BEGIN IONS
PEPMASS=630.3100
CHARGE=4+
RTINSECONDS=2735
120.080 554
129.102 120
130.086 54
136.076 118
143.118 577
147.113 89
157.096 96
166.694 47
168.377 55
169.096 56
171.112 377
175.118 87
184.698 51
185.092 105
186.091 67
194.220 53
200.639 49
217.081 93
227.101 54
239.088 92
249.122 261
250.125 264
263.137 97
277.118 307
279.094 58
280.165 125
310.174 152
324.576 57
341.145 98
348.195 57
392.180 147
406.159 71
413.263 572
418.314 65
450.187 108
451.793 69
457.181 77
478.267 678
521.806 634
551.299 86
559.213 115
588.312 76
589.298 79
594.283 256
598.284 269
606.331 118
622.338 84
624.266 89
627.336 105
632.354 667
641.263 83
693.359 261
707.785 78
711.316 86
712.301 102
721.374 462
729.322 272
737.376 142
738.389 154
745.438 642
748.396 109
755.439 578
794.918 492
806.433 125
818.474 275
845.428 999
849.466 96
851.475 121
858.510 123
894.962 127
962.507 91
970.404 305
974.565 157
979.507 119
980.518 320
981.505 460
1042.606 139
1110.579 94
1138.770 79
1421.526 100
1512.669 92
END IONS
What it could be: {"AVSPENMVTFSENHGVVIQPAYK selected as M+1": "85%", "something else": "15%"}
Elemental formula: C112H173N29O35S
Calculated mass: 2516.2370 Da
Taxon: Homo sapiens
What each peak is: 120.080 [imm F]; 129.102 [y_1-H2O]; 130.086 [y_1-NH3]; 136.076 [imm Y]; 143.118 [a_2]; 147.113 [y_1]; 171.112 [b_2]; 310.174 [y_2]; 341.145 [internal-PEN]; 478.267 [y_4]; 589.298 [y_5-NH3]; 598.284 [b_6]; 606.331 [y_5]; 711.316 [b_7-H2O]; 712.301 [b_7-NH3]; 721.374 [y_13(2+)]; 729.322 [b_7]; 794.918 [y_14(2+)]; 818.474 [y_7]; 845.428 [y_15(2+)]; 894.962 [y_16(2+)]; 974.565 [y_9]

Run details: Source species: Homo sapiens. Protease used: trypsin. Ions fragmented via HCD.